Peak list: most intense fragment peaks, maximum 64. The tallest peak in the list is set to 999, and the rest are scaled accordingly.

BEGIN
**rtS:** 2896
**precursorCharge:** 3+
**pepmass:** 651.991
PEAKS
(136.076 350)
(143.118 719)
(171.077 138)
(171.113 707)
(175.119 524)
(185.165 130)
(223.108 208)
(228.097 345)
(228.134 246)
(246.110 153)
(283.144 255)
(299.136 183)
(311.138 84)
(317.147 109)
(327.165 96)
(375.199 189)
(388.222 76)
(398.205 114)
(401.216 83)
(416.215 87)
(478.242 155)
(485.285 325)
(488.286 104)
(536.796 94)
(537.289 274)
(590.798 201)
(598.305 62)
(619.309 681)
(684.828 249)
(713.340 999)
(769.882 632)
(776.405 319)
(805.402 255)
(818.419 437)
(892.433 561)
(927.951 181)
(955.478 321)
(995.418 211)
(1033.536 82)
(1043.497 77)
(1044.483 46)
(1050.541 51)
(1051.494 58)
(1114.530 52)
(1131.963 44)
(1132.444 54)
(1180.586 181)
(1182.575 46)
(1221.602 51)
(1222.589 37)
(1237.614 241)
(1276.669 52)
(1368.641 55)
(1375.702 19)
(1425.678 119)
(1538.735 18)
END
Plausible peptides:
  VASSALGMGPQHAMQIAER [almost certain, 99%]
PTMs: none; Molecular formula: C81H136N26O26S2; Calculated mass: 1952.9561 Da; Matched intensity: 70%; Source protein: DNA topoisomerase 3-beta-1 (Top3b, Q9Z321); Organism: Mus musculus; Observed mass: 1952.951 Da; Residues the ladder does not order: P10-Q11, A13-Q15, A17-E18
Fragment annotation: 143.118 a2, 171.113 b2, 175.119 y1, 228.097 internal-ASS-H2O, 246.110 internal-ASS, 317.147 internal-ASSA, 327.165 b4-H2O, 375.199 y3, 388.222 a5, 398.205 b5-H2O, 416.215 b5, 478.242 y8(2+), 488.286 y4, 590.798 y10(2+), 619.309 y11(2+), 684.828 y12(2+), 713.340 y13(2+), 769.882 y14(2+), 805.402 y15(2+), 818.419 y7, 892.433 y17(2+), 927.951 y18(2+), 955.478 y8, 1180.586 y10, 1237.614 y11, 1368.641 y12, 1425.678 y13

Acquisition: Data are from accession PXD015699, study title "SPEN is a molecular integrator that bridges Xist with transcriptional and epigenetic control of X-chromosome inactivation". The sample was prepared from Mus musculus. Conditions of this sample: material: nuclear extract; extract: GFP-trap immunoprecipitate. Proteolysis was carried out with trypsin. Tandem mass spectra were obtained on Q Exactive HF-X by means of HCD fragmentation.